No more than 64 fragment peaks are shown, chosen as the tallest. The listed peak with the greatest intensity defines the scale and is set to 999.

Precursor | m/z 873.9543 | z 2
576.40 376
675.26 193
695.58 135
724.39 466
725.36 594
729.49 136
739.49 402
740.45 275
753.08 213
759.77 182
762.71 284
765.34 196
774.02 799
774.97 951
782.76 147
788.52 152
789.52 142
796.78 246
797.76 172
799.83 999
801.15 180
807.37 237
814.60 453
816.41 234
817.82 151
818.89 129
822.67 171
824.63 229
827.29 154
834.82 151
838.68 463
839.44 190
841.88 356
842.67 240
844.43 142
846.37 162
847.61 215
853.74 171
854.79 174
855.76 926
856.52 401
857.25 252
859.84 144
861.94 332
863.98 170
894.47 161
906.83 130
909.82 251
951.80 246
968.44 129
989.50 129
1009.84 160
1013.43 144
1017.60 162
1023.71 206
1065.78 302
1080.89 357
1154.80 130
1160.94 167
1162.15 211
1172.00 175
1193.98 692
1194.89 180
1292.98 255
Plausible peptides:
1. TPQQVLEIVYGTGDAR | 98%
Modifications: none
Elemental formula: C76H123N21O26
Theoretical neutral mass: 1745.8948 Da
Error: -0.4 ppm
Bond coverage: 7 of 15
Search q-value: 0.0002
From protein: Desiccation-related protein PCC13-62 (SELMODRAFT_143620, D8R4F9)
Observed mass: 1745.894 Da
Fragment matches: 576.40 = y6; 739.49 = y7; 796.78 = b7; 838.68 = y8; 909.82 = b8; 951.80 = y9; 1080.89 = y10; 1154.80 = b10-NH3; 1172.00 = b10; 1193.98 = y11; 1194.89 = y11 M+1; 1292.98 = y12

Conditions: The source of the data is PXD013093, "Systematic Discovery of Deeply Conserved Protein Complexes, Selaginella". Organism(s): Selaginella moellendorffii. The sample: run type: fraction series; material: green tissue; extract: native protein extract, size exclusion chromatography; fraction: SEC fraction 03. Proteins were proteolysed with trypsin. Instrument of acquisition: Orbitrap Fusion Lumos. Fragments were measured at unit resolution, so match them within 0.5 m/z.